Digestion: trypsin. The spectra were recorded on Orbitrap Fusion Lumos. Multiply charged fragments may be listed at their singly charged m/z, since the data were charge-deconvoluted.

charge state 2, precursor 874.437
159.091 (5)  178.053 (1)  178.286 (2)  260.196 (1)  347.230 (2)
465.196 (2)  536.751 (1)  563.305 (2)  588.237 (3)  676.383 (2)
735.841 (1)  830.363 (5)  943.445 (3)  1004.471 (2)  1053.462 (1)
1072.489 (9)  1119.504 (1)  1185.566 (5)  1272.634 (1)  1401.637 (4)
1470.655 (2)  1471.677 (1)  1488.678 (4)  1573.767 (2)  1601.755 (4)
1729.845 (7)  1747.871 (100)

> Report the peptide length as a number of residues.
A total of 15 residues.

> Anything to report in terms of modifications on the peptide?
No, none to report.

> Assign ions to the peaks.
260.196	y2
347.230	y3
536.751	b9++
563.305	y5
588.237	b5
676.383	y6
735.841	b13-H2O++
830.363	b7
943.445	b8
1072.489	b9
1185.566	b10
1401.637	b12
1470.655	b13-H2O
1471.677	b13-NH3
1488.678	b13
1573.767	a14
1601.755	b14
1747.871	p

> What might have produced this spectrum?
#1 SNRDDLELELSESLK: secure, 99%

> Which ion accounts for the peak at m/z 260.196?
m/z: 260.196 | Ion: y2 | Description: the last 2 residues (LK), charge 1+

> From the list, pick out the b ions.
b5, b7, b8, b9, b10, b12, b13 and b14.

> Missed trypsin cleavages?
1 missed, following R3.

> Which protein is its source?
Nuclear mitotic apparatus protein 1 (Numa1, E9Q7G0), residues 226 to 240.